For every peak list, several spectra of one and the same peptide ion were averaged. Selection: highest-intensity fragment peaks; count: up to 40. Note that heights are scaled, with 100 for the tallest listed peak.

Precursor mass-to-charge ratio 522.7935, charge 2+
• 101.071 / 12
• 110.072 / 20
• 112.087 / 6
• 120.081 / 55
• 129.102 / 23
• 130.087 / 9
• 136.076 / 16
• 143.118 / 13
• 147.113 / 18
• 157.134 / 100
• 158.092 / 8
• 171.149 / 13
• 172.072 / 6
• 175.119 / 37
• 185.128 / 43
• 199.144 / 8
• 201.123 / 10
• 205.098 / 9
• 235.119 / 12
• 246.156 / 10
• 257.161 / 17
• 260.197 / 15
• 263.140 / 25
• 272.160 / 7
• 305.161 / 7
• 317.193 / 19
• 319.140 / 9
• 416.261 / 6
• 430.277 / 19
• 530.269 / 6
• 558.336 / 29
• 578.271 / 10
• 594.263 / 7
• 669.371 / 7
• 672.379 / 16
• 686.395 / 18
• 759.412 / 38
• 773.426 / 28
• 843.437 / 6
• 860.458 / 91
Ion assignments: 157.134 is a2 | 860.458 is y8 | 185.128 is b2 | 175.119 is y1 | 558.336 is y5 | 773.426 is y7 | 430.277 is y4 | 317.193 is y3 | 686.395 is y6 | 101.071 is immonium Q | 246.156 is y2 | 201.123 is LS internal | 158.092 is y1-NH3 | 669.371 is y6-NH3 | 272.160 is b3 | 112.087 is immonium R-NH3 | 843.437 is y8-NH3
Ranking:
  ALSSQQLAAR: 99%
Mods: none
Explained intensity: 56%
Protein match: Probable ABC transporter periplasmic-binding protein SapA (sapA, Q47622)
Species: Escherichia coli
Residues whose order the peaks leave open: A1-L2

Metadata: Origin (species): Escherichia coli. MS/MS fragmentation: HCD.